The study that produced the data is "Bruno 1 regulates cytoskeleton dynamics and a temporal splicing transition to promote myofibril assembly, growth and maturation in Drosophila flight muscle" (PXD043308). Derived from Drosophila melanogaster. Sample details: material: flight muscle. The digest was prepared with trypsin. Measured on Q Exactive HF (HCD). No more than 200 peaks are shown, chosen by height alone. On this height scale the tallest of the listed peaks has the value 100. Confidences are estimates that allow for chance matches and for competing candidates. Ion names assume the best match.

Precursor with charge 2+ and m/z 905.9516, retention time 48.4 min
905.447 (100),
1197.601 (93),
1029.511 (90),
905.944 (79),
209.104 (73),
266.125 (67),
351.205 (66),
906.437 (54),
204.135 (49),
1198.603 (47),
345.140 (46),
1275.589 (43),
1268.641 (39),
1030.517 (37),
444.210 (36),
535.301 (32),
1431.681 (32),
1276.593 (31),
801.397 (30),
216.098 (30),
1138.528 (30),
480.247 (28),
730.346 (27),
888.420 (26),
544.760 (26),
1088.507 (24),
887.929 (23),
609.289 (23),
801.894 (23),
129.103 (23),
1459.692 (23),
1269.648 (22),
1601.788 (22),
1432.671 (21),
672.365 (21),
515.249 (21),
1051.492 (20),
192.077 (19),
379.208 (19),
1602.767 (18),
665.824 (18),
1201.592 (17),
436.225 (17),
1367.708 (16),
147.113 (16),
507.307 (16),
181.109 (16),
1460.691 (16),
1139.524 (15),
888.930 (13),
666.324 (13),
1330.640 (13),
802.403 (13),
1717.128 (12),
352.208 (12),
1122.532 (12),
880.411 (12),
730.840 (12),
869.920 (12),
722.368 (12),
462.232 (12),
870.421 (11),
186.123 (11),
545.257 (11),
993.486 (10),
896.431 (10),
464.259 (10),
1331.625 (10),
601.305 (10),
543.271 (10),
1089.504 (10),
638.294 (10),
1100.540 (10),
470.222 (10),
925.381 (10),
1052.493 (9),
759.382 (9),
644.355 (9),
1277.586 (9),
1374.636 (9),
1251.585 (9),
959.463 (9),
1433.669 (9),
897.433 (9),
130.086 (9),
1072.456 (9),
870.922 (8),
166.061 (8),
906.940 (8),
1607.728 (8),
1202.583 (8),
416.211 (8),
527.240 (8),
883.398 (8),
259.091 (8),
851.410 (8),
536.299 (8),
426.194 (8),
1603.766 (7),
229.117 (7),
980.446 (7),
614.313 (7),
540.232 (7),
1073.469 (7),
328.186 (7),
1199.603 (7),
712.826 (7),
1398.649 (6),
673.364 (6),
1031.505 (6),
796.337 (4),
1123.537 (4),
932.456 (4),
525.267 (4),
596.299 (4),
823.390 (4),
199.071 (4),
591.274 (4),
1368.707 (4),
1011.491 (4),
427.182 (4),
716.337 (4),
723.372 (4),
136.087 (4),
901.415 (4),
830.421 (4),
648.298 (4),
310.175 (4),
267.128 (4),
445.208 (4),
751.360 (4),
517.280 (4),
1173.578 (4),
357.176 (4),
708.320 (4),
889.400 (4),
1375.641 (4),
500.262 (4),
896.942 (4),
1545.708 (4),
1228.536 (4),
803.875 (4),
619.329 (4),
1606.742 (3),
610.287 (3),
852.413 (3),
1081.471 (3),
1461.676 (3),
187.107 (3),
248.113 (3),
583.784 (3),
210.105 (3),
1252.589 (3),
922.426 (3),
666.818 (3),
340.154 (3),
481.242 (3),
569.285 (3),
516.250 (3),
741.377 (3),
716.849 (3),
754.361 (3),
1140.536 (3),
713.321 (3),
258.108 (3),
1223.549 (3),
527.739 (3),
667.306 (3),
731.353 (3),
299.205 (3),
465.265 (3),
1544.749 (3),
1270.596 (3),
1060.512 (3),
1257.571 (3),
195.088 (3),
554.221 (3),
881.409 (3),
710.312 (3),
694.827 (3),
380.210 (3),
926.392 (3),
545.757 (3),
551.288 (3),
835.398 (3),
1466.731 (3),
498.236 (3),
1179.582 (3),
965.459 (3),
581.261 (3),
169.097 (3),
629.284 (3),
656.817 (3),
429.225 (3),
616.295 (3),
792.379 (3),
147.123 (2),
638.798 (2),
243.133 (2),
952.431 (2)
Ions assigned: 129.103: y1-H2O, 130.086: y1-NH3, 147.113: y1, 181.109: a2, 186.123: y2-H2O, 187.107: y2-NH3, 195.088: int. HG, 204.135: y2, 209.104: b2, 210.105: b2 M+1, 243.133: int. EI, 248.113: b3-H2O, 259.091: int. EE, 266.125: b3, 267.128: b3 M+1, 351.205: y3, 352.208: y3 M+1, 379.208: b4, 380.210: b4 M+1, 436.225: b5, 462.232: y4-H2O, 480.247: y4, 507.307: a6, 517.280: b6-H2O, 535.301: b6, 536.299: b6 M+1, 544.760: b11^2, 545.257: b11^2 M+1, 545.757: b11^2 M+2, 591.274: y5-H2O, 601.305: b12^2, 609.289: y5, 610.287: y5 M+1, 629.284: y11-H2O^2, 638.294: y11^2, 638.798: y11^2 M+1, 656.817: b13-H2O^2, 665.824: b13^2, 666.324: b13^2 M+1, 672.365: b7, 673.364: b7 M+1, 716.337: y13^2, 722.368: y6, 723.372: y6 M+1, 730.346: b14^2, 741.377: b8-H2O, 759.382: b8, 792.379: y15-H2O^2, 801.397: y15^2, 801.894: y15^2 M+1, 802.403: y15^2 M+2, 803.875: b15^2, 823.390: b16-H2O^2, 830.421: b9, 851.410: y7, 852.413: y7 M+1, 869.920: y16^2, 870.421: y16^2 M+1, 870.922: y16^2 M+2, 896.431: parent-H2O^2, 905.447: parent^2, 905.944: parent^2 M+1, 959.463: b10, 980.446: y8, 1051.492: y9, 1052.493: y9 M+1, 1060.512: a11, 1088.507: b11, 1089.504: b11 M+1, 1138.528: y10, 1139.524: y10 M+1, 1140.536: y10 M+2, 1201.592: b12, 1257.571: y11-H2O, 1275.589: y11, 1276.593: y11 M+1, 1277.586: y11 M+2, 1330.640: b13, 1374.636: y12, 1375.641: y12 M+1, 1431.681: y13, 1459.692: b14, 1460.691: b14 M+1, 1544.749: y14, 1601.788: y15, 1606.742: b15
Proposed peptide: AHGIGVHSAEEIEEFGK selected as M+1 (prob. 90%)
Elemental formula: C79H120N22O27
Calculated monoisotopic mass: 1808.8693 Da
Probably mixed in: SQEVVAPAPPSEETLEK (2+, m/z 905.96): 216.098: b2, 345.140: b3, 444.210: b4, 614.313: b6, 619.329: y5, 932.456: y8, 1029.511: y9, 1197.601: y11, 1268.641: y12, 1367.708: y13